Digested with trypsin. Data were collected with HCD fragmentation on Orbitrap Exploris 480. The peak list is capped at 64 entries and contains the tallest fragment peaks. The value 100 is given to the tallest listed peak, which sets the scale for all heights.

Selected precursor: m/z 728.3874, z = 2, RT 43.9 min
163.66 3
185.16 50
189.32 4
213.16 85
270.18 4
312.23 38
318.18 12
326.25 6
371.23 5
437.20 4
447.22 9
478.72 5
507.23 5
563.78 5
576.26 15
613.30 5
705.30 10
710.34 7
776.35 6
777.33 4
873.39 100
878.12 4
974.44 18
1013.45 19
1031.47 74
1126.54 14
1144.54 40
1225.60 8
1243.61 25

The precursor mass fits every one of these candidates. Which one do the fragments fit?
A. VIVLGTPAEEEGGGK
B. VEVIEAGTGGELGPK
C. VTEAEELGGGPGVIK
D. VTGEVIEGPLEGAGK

VIVLGTPAEEEGGGK, candidate A.

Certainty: 0.99
Annotated peaks: 185.16 -> a(2); 213.16 -> b(2); 270.18 -> int VLG; 312.23 -> b(3); 318.18 -> y(4); 371.23 -> int VLGT; 437.20 -> y(9)^2; 447.22 -> y(5); 478.72 -> y(10)-H2O^2; 507.23 -> y(11)-H2O^2; 576.26 -> y(6); 613.30 -> y(13)-H2O^2; 705.30 -> y(7); 776.35 -> y(8); 873.39 -> y(9); 974.44 -> y(10); 1013.45 -> y(11)-H2O; 1031.47 -> y(11); 1126.54 -> y(12)-H2O; 1144.54 -> y(12); 1225.60 -> y(13)-H2O; 1243.61 -> y(13)